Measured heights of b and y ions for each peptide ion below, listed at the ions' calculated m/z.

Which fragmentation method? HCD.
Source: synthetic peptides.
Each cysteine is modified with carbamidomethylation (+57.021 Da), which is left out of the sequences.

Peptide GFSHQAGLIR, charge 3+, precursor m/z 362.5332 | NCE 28
657.404 | 100 [y6+]
441.251 | 83 [y8++]
529.346 | 66 [y5+]
458.309 | 59 [y4+]
397.735 | 40 [y7++]
288.203 | 37 [y2+]
175.119 | 27 [y1+]
401.287 | 17 [y3+]
205.097 | 14 [b2+]
292.129 | 6 [b3+]
685.305 | 4 [b7+]
557.247 | 3 [b5+]
201.147 | 2 [y3++]
628.284 | 2 [b6+]

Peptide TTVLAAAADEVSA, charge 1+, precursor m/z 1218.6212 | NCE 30
557.329 | 100 [b6+]
486.292 | 87 [b5+]
302.171 | 81 [b3+]
415.255 | 76 [b4+]
628.366 | 53 [b7+]
203.103 | 15 [b2+]

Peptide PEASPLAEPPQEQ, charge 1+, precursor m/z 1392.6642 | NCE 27
598.283 | 100 [y5+]
795.388 | 16 [b8+]
1008.500 | 8 [y9+]
1246.595 | 5 [b12+]
666.346 | 4 [b7+]
892.441 | 4 [b9+]
501.230 | 3 [y4+]
727.326 | 3 [y6+]
385.172 | 2 [b4+]
595.309 | 2 [b6+]
798.363 | 2 [y7+]
1117.552 | 2 [b11+]
298.140 | 1 [b3+]
1095.532 | 1 [y10+]

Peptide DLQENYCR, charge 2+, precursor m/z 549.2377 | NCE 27
741.298 | 100 [y5+]
869.357 | 74 [y6+]
612.256 | 49 [y4+]
229.118 | 35 [b2+]
435.182 | 25 [y6++]
335.150 | 24 [y2+]
498.213 | 23 [y3+]
357.177 | 14 [b3+]
175.119 | 12 [y1+]
486.219 | 5 [b4+]
491.724 | 4 [y7++]
306.632 | 3 [y4++]
763.326 | 2 [b6+]
600.262 | 1 [b5+]

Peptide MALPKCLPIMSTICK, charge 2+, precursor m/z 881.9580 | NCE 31
724.377 | 100 [y12++]
949.485 | 83 [y8+]
203.085 | 67 [b2+]
307.143 | 65 [y2+]
1222.599 | 43 [y10+]
1447.747 | 36 [y12+]
316.169 | 22 [b3+]
814.431 | 21 [b7+]
1062.569 | 21 [y9+]
608.307 | 20 [y5+]
147.113 | 19 [y1+]
780.919 | 19 [y13++]
739.348 | 17 [y6+]
420.228 | 15 [y3+]
701.347 | 13 [b6+]
1024.568 | 13 [b9+]
1350.694 | 13 [y11+]
675.851 | 10 [y11++]
521.275 | 8 [y4+]
852.432 | 8 [y7+]
456.246 | 4 [b8++]
512.788 | 4 [b9++]
816.438 | 4 [y14++]
1155.609 | 4 [b10+]
1343.688 | 3 [b12+]

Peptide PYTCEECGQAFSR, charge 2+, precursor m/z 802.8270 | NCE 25
1344.531 | 100 [y11+]
261.123 | 47 [b2+]
1243.483 | 47 [y10+]
825.367 | 43 [y7+]
954.410 | 37 [y8+]
1083.452 | 34 [y9+]
362.171 | 30 [b3+]
672.769 | 30 [y11++]
665.337 | 26 [y6+]
480.257 | 23 [y4+]
409.219 | 21 [y3+]
262.151 | 19 [y2+]
754.301 | 18 [y12++]
780.287 | 18 [b6+]
1507.594 | 16 [y12+]
651.244 | 15 [b5+]
522.202 | 11 [b4+]
175.119 | 8 [y1+]
622.245 | 8 [y10++]
940.318 | 8 [b7+]
1125.398 | 8 [b9+]
1196.435 | 8 [b10+]
1343.503 | 7 [b11+]
608.315 | 6 [y5+]
997.339 | 2 [b8+]
1430.535 | 2 [b12+]